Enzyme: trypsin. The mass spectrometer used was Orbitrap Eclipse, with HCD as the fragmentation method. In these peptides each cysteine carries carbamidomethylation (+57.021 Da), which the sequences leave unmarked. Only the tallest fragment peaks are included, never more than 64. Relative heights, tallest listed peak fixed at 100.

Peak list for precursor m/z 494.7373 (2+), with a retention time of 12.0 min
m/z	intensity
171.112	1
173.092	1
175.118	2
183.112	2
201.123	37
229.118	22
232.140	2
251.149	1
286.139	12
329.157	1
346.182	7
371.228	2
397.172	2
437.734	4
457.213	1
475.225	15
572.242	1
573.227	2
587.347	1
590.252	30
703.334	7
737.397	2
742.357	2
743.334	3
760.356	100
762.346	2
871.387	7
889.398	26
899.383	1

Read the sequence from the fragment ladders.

With a charge of 2+, the precursor at m/z 494.7373 amounts to 987.460 Da as a neutral molecule.

y series, reading in from the C-terminus, initial value water plus a proton (19.018):
y1 175.118: +156.100 = R
y2 232.140: +57.022 = G
y3 346.182: +114.042 = N
y4 475.225: +129.043 = E
y5 590.252: +115.027 = D
y6 703.334: +113.082 = L/I
y7 760.356: +57.022 = G
y8 889.398: +129.042 = E
Beyond the last y ion, up to the whole peptide (MH+): 99.07 = V

Start at 1.007 (a proton) and follow the b series from the N-terminus:
b2 229.118: +228.111 = a mass that would fit D + L/I, or E + V, or M + P
b3 286.139: +57.021 = G

We match the spectrum to VEGLDENGR, calculated mass 987.462 Da. The steps do not tell L from I, so the letters chosen there are not shown by the ladders.

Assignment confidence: 0.99
Annotated peaks:
y1 +R 175.118
y2 +G 232.140
y3 +N 346.182
y4 +E 475.225
y5 +D 590.252
y6 +L 703.334
y7 +G 760.356
y8 +E 889.398
b2 +VE 229.118
b3 +G 286.139
y3-NH3 329.157
y4-H2O 457.213
y5-H2O 572.242
y5-NH3 573.227
y7-NH3 743.334
y8-H2O 871.387
a2 201.123
internal GL 171.112